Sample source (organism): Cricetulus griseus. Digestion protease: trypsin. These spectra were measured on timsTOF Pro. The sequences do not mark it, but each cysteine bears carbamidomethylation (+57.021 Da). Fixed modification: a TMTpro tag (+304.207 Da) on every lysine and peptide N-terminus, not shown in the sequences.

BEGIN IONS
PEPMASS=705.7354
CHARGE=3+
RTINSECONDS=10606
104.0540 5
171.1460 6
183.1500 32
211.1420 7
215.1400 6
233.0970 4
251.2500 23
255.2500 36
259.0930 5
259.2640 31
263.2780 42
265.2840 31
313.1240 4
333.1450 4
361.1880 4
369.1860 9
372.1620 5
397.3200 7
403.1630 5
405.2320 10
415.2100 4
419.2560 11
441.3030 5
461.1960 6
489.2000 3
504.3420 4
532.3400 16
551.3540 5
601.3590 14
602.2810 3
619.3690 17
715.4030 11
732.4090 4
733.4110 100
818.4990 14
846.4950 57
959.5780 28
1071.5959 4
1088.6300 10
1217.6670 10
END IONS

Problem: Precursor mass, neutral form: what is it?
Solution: From (m/z − 1.00728) × 3 we get 2114.184 Da.

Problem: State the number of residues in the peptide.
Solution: A total of 17 residues.

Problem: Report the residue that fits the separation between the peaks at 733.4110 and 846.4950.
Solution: Subtraction gives 113.0840, which matches the residue mass of leucine or isoleucine (L/I) (113.0841).

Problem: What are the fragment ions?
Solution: 104.0540 immonium M; 183.1500 internal PL-CO; 211.1420 internal PL; 259.0930 internal EE; 419.2560 b2; 441.3030 y4; 489.2000 internal EEMV; 504.3420 a3; 532.3400 b3; 601.3590 b4-H2O; 619.3690 b4; 715.4030 b5-H2O; 733.4110 b5; 818.4990 a6; 846.4950 b6; 959.5780 b7; 1071.5959 b8-NH3; 1088.6300 b8; 1217.6670 b9

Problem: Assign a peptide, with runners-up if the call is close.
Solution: GGISNILEEMVVQPLLV (0.99)

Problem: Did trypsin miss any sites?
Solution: Missed cleavages: none.